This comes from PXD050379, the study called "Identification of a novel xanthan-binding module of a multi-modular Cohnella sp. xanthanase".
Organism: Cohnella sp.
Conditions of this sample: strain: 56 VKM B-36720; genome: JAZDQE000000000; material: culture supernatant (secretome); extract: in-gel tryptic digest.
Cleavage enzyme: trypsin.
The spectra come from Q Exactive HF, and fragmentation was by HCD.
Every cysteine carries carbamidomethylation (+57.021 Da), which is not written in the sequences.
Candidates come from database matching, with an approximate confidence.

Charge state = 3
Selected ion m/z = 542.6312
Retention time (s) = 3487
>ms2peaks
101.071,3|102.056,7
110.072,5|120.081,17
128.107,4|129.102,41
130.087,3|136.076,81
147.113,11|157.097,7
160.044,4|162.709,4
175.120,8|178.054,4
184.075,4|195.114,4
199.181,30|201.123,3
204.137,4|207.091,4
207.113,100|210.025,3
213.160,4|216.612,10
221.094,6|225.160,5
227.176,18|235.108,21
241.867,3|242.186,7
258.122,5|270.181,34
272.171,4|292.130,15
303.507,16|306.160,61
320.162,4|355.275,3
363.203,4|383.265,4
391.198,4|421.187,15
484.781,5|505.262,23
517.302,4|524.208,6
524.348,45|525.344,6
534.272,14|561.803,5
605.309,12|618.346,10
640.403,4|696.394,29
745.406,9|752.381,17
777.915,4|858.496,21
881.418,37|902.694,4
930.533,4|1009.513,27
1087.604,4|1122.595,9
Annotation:
* 102.056 = E immonium
* 120.081 = F immonium
* 129.102 = GV-CO internal
* 136.076 = Y immonium
* 157.097 = GV internal
* 175.120 = y(1)
* 199.181 = LI-CO internal
* 207.113 = a(2)
* 213.160 = VL internal
* 221.094 = YG internal
* 227.176 = LI internal
* 235.108 = b(2)
* 242.186 = IK internal
* 270.181 = GVL internal
* 292.130 = b(3)
* 306.160 = y(2)
* 320.162 = YGV internal
* 363.203 = a(4)
* 383.265 = GVLI internal
* 391.198 = b(4)
* 421.187 = y(3)
* 505.262 = y(8)(2+)
* 534.272 = y(4)
* 561.803 = y(9)(2+)
* 605.309 = y(5)
* 618.346 = y(10)(2+)
* 696.394 = y(12)(2+)
* 752.381 = y(6)
* 881.418 = y(7)
* 1009.513 = y(8)
* 1122.595 = y(9)
Peptide candidates:
* AYGVLIKEFALDMR | firm
Precursor error: +4.3 ppm | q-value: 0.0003 | Protein: Thiol peroxidase (tpx, A0ABT6TDM3) | Position in protein: 122-135 | Observed mass: 1624.872 Da | Stretches of unproven order: A1-Y2